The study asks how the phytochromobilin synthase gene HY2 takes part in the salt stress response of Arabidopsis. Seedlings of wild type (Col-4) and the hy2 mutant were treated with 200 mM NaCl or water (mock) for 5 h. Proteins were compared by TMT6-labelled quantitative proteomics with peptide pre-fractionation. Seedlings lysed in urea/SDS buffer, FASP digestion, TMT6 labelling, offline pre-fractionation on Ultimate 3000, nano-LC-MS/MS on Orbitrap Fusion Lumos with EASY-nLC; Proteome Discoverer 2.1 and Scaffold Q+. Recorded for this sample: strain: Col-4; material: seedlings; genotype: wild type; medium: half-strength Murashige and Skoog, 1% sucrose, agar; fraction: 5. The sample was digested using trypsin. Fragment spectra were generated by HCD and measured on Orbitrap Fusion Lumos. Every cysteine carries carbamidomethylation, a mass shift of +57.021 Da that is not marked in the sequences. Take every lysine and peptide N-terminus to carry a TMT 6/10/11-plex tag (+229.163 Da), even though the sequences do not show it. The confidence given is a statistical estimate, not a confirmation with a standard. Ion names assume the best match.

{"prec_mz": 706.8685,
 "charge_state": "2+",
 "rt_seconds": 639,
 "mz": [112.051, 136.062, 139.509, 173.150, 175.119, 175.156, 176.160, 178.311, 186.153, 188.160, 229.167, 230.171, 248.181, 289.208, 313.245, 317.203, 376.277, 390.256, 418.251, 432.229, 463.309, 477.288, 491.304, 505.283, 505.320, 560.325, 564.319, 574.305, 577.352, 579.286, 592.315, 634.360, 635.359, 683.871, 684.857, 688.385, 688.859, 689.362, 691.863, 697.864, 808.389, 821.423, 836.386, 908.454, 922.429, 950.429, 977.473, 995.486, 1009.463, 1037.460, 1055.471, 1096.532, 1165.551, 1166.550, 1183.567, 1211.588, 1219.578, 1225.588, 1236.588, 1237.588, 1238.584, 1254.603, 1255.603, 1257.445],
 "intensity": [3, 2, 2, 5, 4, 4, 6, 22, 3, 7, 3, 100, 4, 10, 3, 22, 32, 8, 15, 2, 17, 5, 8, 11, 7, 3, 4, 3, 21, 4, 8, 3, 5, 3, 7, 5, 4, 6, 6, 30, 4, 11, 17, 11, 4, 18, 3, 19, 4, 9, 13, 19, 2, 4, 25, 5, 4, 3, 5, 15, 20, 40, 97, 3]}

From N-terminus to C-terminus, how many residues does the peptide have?
It contains 9 residues.

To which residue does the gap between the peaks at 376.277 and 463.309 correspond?
Between the peaks lies a gap of 87.032, matching serine (S), for which the residue mass is 87.032.

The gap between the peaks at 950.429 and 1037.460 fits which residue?
The difference is 87.031, which corresponds to serine (S), residue mass 87.032.

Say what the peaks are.
tag ion = 230.171, y1 = 376.277, p-18^2+ = 697.864, b1 = 317.203, y3 = 577.352, y7 = 995.486, y8 = 1096.532, b7 = 950.429, y2 = 463.309, b6 = 836.386, b2 = 418.251, y6 = 908.454, y5 = 821.423, b3 = 505.283, a1 = 289.208, b8 = 1037.460, b4 = 592.315, a2 = 390.256, y4-17 = 689.362, y4-18 = 688.385, a3 = 477.288, a6 = 808.389, a4 = 564.319, a8 = 1009.463, a7 = 922.429, y3-17 = 560.325, b4-18 = 574.305, y7-18 = 977.473

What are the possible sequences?
STSSDENSK
Confidence: near certain, 99%

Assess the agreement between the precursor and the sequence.
Error +2.0 ppm vs. calculated m/z 706.8671.

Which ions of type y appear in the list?
y1, y2, y3, y5, y6, y7 and y8.

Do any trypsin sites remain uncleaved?
None present.

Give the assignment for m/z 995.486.
The signal at m/z 995.486 corresponds to y7, namely the last 7 residues (SSDENSK), charge 1+.